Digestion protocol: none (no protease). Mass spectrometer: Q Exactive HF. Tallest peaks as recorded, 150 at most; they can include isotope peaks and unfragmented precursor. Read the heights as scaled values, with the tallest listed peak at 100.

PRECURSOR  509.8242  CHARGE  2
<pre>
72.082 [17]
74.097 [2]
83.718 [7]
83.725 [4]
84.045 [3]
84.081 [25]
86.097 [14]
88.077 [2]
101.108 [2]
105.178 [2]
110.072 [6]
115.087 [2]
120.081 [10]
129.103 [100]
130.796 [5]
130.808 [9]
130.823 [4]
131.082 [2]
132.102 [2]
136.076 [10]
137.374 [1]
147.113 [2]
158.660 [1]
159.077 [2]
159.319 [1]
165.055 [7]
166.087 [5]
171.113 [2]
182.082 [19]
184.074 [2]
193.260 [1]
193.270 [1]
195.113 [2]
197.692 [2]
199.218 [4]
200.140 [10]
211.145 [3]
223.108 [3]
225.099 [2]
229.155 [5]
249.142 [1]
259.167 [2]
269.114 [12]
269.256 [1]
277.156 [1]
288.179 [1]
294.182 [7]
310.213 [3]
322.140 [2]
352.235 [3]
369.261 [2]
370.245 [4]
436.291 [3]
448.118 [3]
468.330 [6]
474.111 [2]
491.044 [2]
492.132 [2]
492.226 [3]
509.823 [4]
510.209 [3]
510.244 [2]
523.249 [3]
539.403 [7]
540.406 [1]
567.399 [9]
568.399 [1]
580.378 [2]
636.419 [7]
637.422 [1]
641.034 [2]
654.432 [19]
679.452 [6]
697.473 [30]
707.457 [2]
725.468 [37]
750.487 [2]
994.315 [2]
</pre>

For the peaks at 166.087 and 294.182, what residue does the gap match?
Gap 128.095: lysine (K), residue mass 128.095.

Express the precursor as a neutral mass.
Computed: 1017.634 Da. Method: (m/z − 1.00728) × 2.

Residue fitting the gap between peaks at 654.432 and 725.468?
The residue matching the gap of 71.036 is alanine (A), residue mass 71.037.

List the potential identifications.
RVLVVSAKF
How sure: 0.99
Runners-up: none

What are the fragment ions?
  72.082 V immonium
  84.081 K-NH3 immonium
  86.097 L/I immonium
  101.108 K immonium
  120.081 F immonium
  166.087 y(1)
  277.156 y(2)-NH3
  294.182 y(2)
  352.235 b(3)-NH3
  369.261 b(3)
  468.330 b(4)
  509.823 prec^2
  539.403 a(5)
  540.406 a(5) iso1
  567.399 b(5)
  568.399 b(5) iso1
  636.419 b(6)-H2O
  637.422 b(6)-H2O iso1
  654.432 b(6)
  697.473 a(7)
  707.457 b(7)-H2O
  725.468 b(7)

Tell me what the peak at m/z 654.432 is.
mz=654.432; ion=b(6); description=the first 6 residues (RVLVVS), charge 1+

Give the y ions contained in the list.
y1 and y2.

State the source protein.
BolA-like protein 2 (BOLA2, Q9H3K6), residues 36 to 44.